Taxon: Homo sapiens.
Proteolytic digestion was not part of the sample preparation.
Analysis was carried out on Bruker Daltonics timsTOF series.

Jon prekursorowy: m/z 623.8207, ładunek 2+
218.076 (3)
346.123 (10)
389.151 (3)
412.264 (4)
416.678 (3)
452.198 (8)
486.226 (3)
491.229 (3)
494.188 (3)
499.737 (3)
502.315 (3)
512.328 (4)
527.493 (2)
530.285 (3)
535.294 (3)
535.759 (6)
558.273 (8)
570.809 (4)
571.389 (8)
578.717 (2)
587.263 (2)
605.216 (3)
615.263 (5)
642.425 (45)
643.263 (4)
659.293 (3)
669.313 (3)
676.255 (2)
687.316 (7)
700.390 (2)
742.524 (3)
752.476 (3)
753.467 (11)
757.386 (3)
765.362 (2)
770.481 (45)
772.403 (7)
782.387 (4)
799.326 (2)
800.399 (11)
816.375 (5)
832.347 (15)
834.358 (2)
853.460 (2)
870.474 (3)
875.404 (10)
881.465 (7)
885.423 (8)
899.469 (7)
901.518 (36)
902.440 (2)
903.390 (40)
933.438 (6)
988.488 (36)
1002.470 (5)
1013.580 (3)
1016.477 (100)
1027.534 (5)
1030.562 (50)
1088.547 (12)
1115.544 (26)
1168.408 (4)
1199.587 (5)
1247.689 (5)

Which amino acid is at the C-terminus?
That is leucine or isoleucine (L/I).

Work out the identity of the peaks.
{"y5": 571.39, "y6": 642.43, "y7": 770.48, "y8": 901.52, "y9": 1030.56, "b3": 346.12, "b5": 605.22, "b6": 676.26, "b7": 832.35, "b7++": 416.68, "b8": 903.39, "b8++": 452.20, "b9": 1016.48, "b10": 1115.54, "b10++": 558.27, "y7-NH3": 753.47, "b9-H2O++": 499.74, "a8": 875.40, "a9": 988.49, "EMQ internal": 389.15, "ARAL internal": 412.26}

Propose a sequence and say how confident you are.
SEEMQARALVL
Est. probability: 99%